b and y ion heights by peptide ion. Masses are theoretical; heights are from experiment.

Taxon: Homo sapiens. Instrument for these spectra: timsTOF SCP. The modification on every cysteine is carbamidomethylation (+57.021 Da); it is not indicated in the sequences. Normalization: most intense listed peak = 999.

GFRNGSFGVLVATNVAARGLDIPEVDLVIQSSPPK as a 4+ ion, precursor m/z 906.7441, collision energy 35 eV
341.218 775 y3
428.250 620 y4
515.282 577 y5
643.341 853 y6
704.888 844 y13^2
710.870 999 b14^2
756.425 749 y7
855.493 77 y8
903.996 542 y17^2
922.453 603 b9
968.578 319 y9
994.545 465 b20^2
1052.058 77 b21^2
1108.600 646 b22^2
1221.648 723 b24^2

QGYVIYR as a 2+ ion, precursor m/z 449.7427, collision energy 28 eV
338.182 344 y2
349.151 126 b3
448.219 15 b4
451.266 999 y3
550.335 528 y4
561.303 58 b5
713.398 254 y5
724.366 104 b6
770.420 212 y6

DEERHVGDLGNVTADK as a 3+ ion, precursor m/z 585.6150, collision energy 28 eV
245.077 471 b2
262.140 245 y2
333.177 318 y3
334.143 999 b5^2
374.119 413 b3
383.678 467 b6^2
409.224 444 y8^2
412.188 398 b7^2
434.225 536 y4
469.702 456 b8^2
526.244 601 b9^2
530.221 919 b4
533.293 188 y5
544.783 498 y11^2
554.755 934 b10^2
611.776 678 b11^2
647.336 195 y6
661.310 218 b12^2
667.279 371 b5
691.363 555 y13^2
704.357 842 y7
711.834 406 b13^2
747.353 448 b14^2
755.884 341 y14^2
766.348 310 b6
804.866 310 b15^2
817.441 234 y8
932.468 329 y9
938.396 329 b8
989.490 276 y10
1108.502 119 b10

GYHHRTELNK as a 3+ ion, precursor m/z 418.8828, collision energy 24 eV
358.151 362 b3
374.240 495 y3
376.683 619 b6^2
380.719 509 y6^2
441.204 999 b7^2
449.249 692 y7^2
495.210 197 b4
497.746 995 b8^2
517.778 536 y8^2
554.768 371 b9^2
599.310 472 y9^2
604.330 174 y5
752.359 582 b6
881.401 348 b7
897.490 371 y7

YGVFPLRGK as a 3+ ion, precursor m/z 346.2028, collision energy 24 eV
320.160 924 b3
360.235 611 y3
473.319 544 y4
570.372 999 y5
717.441 917 y6